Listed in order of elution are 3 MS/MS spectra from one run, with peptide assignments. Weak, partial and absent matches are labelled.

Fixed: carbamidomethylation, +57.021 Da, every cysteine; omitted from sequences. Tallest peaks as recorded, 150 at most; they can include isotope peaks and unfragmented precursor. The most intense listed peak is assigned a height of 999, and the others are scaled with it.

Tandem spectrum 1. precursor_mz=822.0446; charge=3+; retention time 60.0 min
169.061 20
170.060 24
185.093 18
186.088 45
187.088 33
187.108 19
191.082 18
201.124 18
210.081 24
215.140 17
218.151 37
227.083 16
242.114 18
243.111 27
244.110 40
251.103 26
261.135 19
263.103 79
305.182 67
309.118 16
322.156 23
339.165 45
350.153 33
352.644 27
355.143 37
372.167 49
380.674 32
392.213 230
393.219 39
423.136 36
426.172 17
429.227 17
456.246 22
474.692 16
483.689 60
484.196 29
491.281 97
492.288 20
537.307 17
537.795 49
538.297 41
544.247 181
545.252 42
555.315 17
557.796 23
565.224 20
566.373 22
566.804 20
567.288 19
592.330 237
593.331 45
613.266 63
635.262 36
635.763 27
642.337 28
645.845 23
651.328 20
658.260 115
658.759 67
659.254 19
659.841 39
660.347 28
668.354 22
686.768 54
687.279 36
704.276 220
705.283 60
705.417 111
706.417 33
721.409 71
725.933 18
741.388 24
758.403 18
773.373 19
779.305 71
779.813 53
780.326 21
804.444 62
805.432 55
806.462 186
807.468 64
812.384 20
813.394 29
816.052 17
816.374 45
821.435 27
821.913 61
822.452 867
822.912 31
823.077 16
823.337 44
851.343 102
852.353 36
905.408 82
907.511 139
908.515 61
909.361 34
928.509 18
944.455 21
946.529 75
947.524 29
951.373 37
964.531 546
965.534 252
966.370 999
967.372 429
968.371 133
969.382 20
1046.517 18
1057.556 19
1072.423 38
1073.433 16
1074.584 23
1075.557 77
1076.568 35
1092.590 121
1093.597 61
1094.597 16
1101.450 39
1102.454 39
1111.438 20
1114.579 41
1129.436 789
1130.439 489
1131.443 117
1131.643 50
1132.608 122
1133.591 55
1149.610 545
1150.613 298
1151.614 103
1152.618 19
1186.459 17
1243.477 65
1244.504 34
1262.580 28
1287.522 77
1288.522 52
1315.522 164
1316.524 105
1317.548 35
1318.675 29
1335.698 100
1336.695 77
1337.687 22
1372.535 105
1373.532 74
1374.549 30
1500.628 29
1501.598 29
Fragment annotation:
ion	m/z
y7	964.531
y8 +Q	1092.590
y10 +RS	1335.698
y10(2+)	668.354
b10	1129.436
b12 +RS	1372.535
b12(2+)	686.768
b13 +Q	1500.628
y7-18	946.529
y8-18	1074.584
y8-17	1075.557
y8-18(2+)	537.795
y10-17	1318.675
y10-17(2+)	659.841
prec-18(3+)	816.052
prec-17(3+)	816.374
y8-18(2+)+i	538.297
y10-17(2+)+i	660.347
y7-18+i	947.524
y7+i	965.534
y8-17+i	1076.568
y8+i	1093.597
y8+2i	1094.597
b10+i	1130.439
b10+2i	1131.443
y10+i	1336.695
y10+2i	1337.687
b12+i	1373.532
Leading candidate: YTM[+15.9949]GDAPDFDRSQWLNEKFK
Est. probability: 35%
Could also be: nothing close

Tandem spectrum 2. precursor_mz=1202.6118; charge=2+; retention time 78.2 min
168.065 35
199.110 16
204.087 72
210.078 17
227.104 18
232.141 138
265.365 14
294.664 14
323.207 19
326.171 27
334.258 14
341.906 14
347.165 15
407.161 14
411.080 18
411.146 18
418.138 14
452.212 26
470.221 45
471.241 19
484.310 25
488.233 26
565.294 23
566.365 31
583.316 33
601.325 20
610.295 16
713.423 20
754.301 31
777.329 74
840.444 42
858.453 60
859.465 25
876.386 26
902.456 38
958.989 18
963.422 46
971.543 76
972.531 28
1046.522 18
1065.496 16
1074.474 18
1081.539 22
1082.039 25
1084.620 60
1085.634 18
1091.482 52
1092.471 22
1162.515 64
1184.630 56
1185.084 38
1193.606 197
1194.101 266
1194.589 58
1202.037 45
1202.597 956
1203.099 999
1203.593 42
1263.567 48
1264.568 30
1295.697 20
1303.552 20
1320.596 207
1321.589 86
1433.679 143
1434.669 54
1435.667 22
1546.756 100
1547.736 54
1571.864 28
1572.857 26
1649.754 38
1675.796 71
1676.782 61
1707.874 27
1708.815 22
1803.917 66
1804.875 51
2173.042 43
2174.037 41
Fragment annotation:
ion	m/z
y2 +GR	232.141
y3 +D	347.165
y7	777.329
y8 +V	876.386
y9 +S	963.422
y10 +Q	1091.482
y11 +A	1162.515
y12 +T	1263.567
y13 +G	1320.596
y14 +L	1433.679
y15 +I	1546.756
y16 +E	1675.796
y17 +K	1803.917
y17(2+)	902.456
y18(2+) +I	958.989
y21(2+) +SGT	1081.539
b5	488.233
b6 +I	601.325
b8 +KE	858.453
b9 +I	971.543
b10 +L	1084.620
b21	2173.042
y10-17	1074.474
y13-17	1303.552
b5-18	470.221
b6-18	583.316
b8-18	840.444
b13-18	1295.697
prec-18(2+)	1193.606
prec(2+)	1202.597
internal IKEI	484.310
y21(2+)+i	1082.039
prec-18(2+)+i	1194.101
prec(2+)+i	1203.099
prec(2+)+2i	1203.593
y12+i	1264.568
y13+i	1321.589
b21+i	2174.037
Leading candidate: ELSGTIKEILGTAQSVGCNVDGR
Est. probability: 99%
Could also be: nothing close

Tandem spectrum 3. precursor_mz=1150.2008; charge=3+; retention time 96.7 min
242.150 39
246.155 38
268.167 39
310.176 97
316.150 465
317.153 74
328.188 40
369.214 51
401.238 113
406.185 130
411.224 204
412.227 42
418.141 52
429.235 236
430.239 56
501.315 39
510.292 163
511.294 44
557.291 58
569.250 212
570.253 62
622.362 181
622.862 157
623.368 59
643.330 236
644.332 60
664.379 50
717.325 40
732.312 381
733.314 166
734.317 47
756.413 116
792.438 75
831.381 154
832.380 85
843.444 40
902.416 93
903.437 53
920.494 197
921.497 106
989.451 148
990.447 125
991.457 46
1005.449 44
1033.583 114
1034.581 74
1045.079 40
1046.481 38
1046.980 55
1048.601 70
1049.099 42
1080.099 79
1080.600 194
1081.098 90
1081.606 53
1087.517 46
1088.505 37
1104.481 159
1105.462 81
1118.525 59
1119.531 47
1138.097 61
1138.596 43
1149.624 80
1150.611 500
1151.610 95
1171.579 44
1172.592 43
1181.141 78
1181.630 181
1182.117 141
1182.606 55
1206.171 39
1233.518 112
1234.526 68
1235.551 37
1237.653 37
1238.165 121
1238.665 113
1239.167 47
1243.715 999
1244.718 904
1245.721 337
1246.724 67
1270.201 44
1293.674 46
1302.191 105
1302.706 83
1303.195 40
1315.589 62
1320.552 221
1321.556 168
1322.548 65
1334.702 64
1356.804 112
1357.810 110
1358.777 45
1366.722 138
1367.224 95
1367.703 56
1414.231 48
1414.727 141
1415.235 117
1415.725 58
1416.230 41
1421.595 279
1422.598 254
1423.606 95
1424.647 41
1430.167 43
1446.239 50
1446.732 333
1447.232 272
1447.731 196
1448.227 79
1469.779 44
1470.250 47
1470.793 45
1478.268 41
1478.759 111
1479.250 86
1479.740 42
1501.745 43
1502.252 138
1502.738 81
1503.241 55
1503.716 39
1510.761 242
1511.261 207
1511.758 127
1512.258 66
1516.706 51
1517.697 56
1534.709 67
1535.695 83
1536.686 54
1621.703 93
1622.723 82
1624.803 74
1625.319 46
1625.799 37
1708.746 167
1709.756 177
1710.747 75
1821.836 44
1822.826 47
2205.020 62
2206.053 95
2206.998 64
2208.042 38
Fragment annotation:
ion	m/z
y2 +AR	246.155
y3 +C	406.185
y4 +Y	569.250
y5 +Y	732.312
y6 +V	831.381
y7 +A	902.416
y8 +S	989.451
y9 +D	1104.481
y10 +E	1233.518
y11 +S	1320.552
y12 +T	1421.595
y14 +SL	1621.703
y25(2+)	1424.647
b3-18	268.167
b4-18	369.214
internal TVD	316.150
internal LTVD	429.235
internal TVD+i	317.153
internal LTVD+i	430.239
y4+i	570.253
y5+i	733.314
y5+2i	734.317
y6+i	832.380
y8+i	990.447
y8+2i	991.457
y10+i	1234.526
y11+i	1321.556
y12+i	1422.598
y12+2i	1423.606
Leading candidate: ATLTVDKSSSTAYM[+15.9949]QLNSLTSEDSAVYYCAR
Est. probability: 90%
Could also be: nothing close

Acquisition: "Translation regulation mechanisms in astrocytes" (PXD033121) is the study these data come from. The sample comes from Mus musculus. Astrocyte polyribosome-associated proteins were identified by translating ribosome affinity purification (anti-GFP pull-down) from brains of BacTRAP mice expressing eGFP-tagged ribosomal protein L10a in astrocytes (Aldh1l1 promoter). Wild-type mouse brains processed the same way serve as negative controls; five biological replicates per genotype. The protease used was trypsin. Instrument: Q Exactive HF (fragmentation by HCD).